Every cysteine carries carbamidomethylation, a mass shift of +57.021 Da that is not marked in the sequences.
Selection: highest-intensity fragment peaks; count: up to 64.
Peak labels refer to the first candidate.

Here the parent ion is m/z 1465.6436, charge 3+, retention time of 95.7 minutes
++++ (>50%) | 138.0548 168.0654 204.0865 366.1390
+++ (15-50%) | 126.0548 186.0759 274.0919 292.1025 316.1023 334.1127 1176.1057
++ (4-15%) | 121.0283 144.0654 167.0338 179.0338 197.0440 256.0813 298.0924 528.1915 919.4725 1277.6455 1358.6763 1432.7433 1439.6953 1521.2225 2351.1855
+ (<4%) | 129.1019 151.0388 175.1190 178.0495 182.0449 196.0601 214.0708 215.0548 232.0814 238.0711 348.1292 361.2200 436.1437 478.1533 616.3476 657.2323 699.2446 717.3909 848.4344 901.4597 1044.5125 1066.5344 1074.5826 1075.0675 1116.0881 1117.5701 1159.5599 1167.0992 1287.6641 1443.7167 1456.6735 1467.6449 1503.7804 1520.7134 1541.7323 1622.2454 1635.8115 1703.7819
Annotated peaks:
m/z 175.12: y1 +R
m/z 361.22: y3 +SV
m/z 616.35: b5
m/z 717.39: b6 +T
m/z 848.43: b7 +M
m/z 919.47: b8 +A
m/z 901.46: b8-18
m/z 138.05: ox HexNAc fragment
m/z 144.07: ox HexNAc fragment
m/z 168.07: ox HexNAc-2H2O
m/z 186.08: ox HexNAc-H2O
m/z 204.09: ox HexNAc
m/z 274.09: ox NeuAc-H2O
m/z 292.10: ox NeuAc
m/z 366.14: ox HexHexNAc
m/z 528.19: ox Hex2HexNAc
m/z 657.23: ox HexHexNAcNeuAc
m/z 1176.11: Y1^2
m/z 1277.65: Y2^2
m/z 1358.68: Y3^2
m/z 1439.70: Y4^2
ID: KTLSWTMAPSALGVMN[Glycan:HexNAc5Hex4NeuAc2]VSVR as its M+1 isotope [highly likely, 90%]
Share of listed intensity explained: 71%
Neutral mass: 4393.909 Da (M+1 peak)
Stretches of unproven order: K1-W5, P9-V17, S18-V19

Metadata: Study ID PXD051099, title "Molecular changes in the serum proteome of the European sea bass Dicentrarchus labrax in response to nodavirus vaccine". The sample originates from Dicentrarchus labrax. Recorded for this sample: material: blood serum. Cleavage enzyme: trypsin. Spectra from Orbitrap Exploris 480.